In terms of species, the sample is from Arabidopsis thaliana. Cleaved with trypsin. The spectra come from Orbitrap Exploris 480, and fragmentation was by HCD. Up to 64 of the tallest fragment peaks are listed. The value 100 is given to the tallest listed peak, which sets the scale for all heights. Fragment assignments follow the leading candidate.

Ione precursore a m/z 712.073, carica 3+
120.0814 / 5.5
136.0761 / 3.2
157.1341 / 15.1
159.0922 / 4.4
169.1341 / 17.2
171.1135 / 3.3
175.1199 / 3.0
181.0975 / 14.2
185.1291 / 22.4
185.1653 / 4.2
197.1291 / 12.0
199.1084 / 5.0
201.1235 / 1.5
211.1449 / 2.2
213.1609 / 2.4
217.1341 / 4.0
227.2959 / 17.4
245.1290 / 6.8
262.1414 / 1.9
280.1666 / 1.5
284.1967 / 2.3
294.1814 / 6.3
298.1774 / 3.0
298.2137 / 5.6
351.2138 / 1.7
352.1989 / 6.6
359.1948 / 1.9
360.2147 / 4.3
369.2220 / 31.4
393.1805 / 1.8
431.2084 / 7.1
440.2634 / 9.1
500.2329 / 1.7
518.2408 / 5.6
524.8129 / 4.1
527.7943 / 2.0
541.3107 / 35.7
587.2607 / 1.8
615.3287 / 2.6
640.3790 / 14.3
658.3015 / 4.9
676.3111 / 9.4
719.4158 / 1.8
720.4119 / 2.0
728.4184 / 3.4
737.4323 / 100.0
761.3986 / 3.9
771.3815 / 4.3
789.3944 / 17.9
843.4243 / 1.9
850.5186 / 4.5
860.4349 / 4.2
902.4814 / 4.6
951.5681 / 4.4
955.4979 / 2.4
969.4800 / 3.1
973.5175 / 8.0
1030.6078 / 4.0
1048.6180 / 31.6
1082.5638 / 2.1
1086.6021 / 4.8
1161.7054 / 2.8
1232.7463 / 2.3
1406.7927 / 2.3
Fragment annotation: 120.08 -> immonium F; 157.13 -> a2; 159.09 -> immonium W; 169.13 -> int(PV-CO); 171.11 -> int(PT-CO); 175.12 -> y1; 181.10 -> int(PT-H2O); 185.13 -> b2; 197.13 -> int(PV); 199.11 -> int(PT); 201.12 -> int(VT); 211.14 -> int(LP); 217.13 -> int(PF-CO); 245.13 -> int(PF); 280.17 -> int(PVT-H2O); 298.18 -> int(PVT); 298.21 -> b3; 351.21 -> y3-H2O; 352.20 -> y3-NH3; 359.19 -> int(SSAL); 360.21 -> y7-H2O(2+); 369.22 -> y3; 431.21 -> int(PFW); 440.26 -> y4; 518.24 -> int(PFWS); 524.81 -> y10(2+); 541.31 -> y5; 640.38 -> y6; 676.31 -> int(PFWSSA); 719.42 -> y7-H2O; 720.41 -> y7-NH3; 728.42 -> b6; 737.43 -> y7; 850.52 -> y8; 902.48 -> b8; 951.57 -> y9; 955.50 -> b9-H2O; 973.52 -> b9; 1030.61 -> y10-H2O; 1048.62 -> y10; 1086.60 -> b10; 1161.71 -> y11; 1232.75 -> y12; 1406.79 -> y14
Top candidate: ALLPFWSSALPTLPVTAPPR (0.99)
PTMs: none
Chemical formula: C103H160N24O25
Calculated mass: 2133.1986 Da
Cleavages seen: 14 of 19
Stretches of unproven order: A1-L2, P4-W6